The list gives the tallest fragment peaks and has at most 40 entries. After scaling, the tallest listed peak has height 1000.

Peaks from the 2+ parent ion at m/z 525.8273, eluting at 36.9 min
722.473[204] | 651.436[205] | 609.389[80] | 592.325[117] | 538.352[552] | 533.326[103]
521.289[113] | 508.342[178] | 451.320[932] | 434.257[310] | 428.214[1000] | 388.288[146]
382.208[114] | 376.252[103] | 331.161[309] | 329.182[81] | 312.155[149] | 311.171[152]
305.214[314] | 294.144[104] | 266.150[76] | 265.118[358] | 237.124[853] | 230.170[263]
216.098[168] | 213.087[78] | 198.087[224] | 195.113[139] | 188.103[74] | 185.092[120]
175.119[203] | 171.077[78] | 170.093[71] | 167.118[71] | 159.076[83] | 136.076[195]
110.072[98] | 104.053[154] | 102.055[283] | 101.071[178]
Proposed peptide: QSIALSK(+304.21) [99%]
Molecular formula: C40[13C]7H84N10[15N]2O14
Mass error: -0.5 ppm
Cleavages seen: 5 of 6
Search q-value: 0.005
Annotated peaks:
722.473[204] y4 | 651.436[205] y3 | 609.389[80] unknown | 592.325[117] unknown | 538.352[552] y2 | 533.326[103] unknown
521.289[113] unknown | 508.342[178] unknown | 451.320[932] y1 | 434.257[310] unknown | 428.214[1000] unknown | 388.288[146] unknown
382.208[114] b4-H2O | 376.252[103] unknown | 331.161[309] unknown | 329.182[81] b3 | 312.155[149] b3-NH3 | 311.171[152] b3-H2O
305.214[314] intact tag | 294.144[104] unknown | 266.150[76] unknown | 265.118[358] unknown | 237.124[853] unknown | 230.170[263] unknown
216.098[168] b2 | 213.087[78] unknown | 198.087[224] b2-H2O | 195.113[139] unknown | 188.103[74] a2 | 185.092[120] unknown
175.119[203] unknown | 171.077[78] unknown | 170.093[71] unknown | 167.118[71] unknown | 159.076[83] unknown | 136.076[195] unknown
110.072[98] unknown | 104.053[154] unknown | 102.055[283] unknown | 101.071[178] a1

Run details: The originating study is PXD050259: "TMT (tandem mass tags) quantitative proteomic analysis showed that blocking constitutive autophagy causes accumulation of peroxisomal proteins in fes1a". This one is from Arabidopsis thaliana. Sample details: material: seedlings; medium: MS solid medium. Digestion of the proteins employed trypsin. Which instrument and fragmentation? Q Exactive HF and HCD.